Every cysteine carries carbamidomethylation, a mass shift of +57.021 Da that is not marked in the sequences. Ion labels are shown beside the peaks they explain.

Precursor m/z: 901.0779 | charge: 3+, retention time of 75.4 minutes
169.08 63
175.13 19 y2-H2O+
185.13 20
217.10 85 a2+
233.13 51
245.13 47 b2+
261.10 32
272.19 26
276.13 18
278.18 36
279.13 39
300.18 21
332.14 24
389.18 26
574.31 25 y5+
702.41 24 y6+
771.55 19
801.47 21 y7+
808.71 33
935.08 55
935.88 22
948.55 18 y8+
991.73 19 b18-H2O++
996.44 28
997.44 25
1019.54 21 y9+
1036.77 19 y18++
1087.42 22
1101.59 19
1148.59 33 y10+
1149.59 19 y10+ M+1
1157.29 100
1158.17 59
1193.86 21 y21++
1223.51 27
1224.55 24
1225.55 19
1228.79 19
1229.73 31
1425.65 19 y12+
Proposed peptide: LMAGQEDSNGCINYEAFVKHIMSS, 90%
Chemical formula: C114H177N31O39S3; Precursor error: +5.1 ppm; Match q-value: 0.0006; Protein's organism: Homo sapiens; Observed mass: 2700.212 Da; Order not fixed by the main ion series: L1-M2, G4-E6, D7-I12, N13-Y14, H20-S24

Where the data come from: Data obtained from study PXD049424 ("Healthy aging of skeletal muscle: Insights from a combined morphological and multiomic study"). The sample material stems from Homo sapiens. Sample conditions: material: skeletal muscle biopsy; clinical group: healthy (no neuromuscular disorder); extract: whole tissue protein lysate, tryptic digest. Proteolysis: trypsin. Fragmentation was carried out by HCD, with Orbitrap Fusion Lumos as the instrument. Fragment masses are of low resolution, good to about 0.5 m/z.